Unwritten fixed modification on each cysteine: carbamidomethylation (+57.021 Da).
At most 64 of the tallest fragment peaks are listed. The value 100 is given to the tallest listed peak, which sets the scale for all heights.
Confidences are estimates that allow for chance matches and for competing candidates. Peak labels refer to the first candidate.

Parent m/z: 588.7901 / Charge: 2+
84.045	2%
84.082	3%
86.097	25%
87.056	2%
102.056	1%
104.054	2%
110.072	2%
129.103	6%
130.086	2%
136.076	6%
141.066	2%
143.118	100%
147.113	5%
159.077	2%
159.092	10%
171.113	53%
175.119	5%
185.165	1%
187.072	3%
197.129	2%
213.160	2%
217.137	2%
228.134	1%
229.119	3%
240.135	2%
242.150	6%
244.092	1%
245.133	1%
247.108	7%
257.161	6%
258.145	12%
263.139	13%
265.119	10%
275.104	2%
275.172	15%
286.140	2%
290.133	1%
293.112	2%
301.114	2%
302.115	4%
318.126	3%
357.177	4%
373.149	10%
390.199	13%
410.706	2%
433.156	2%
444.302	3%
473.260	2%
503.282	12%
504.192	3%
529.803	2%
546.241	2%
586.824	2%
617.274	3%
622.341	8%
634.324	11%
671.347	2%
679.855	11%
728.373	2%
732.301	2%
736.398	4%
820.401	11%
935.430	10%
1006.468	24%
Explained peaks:
y(1)	147.113
y(2)	275.172
y(3)	390.199
y(4)	503.282
y(5)	634.324
y(6)	820.401
y(6)^2	410.706
y(7)	935.430
y(8)	1006.468
b(2)	171.113
b(3)	242.150
b(4)	357.177
y(1)-H2O	129.103
y(1)-NH3	130.086
y(2)-H2O	257.161
y(2)-NH3	258.145
a(2)	143.118
internal AD-CO	159.077
internal AD	187.072
internal ML-CO	217.137
internal LD	229.119
internal DQ	244.092
internal ML	245.133
internal VAD	286.140
internal WM-CO	290.133
internal DW	302.115
internal WM	318.126
internal ADW	373.149
internal DWM	433.156
internal ADWM	504.192
internal DWML	546.241
Imm-Q-NH3	84.045
Imm-K-NH3	84.082
Imm-L/I	86.097
Imm-M	104.054
Imm-W	159.092
Putative peptide: AVADWMLDQK (firm, 99%)
PTMs: none
Elemental formula: C52H81N13O16S
Intensity explained: 78%
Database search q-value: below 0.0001
Precursor neutral mass: 1175.566 Da

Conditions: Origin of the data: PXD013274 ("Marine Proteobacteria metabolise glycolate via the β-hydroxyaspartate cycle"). Source species: Paracoccus denitrificans PD1222. Conditions of this sample: strain: PD1222; material: cells; time: mid-exponential phase; extract: SDS lysate, tryptic peptides (SP3). The protease here was trypsin. MS used: Q Exactive.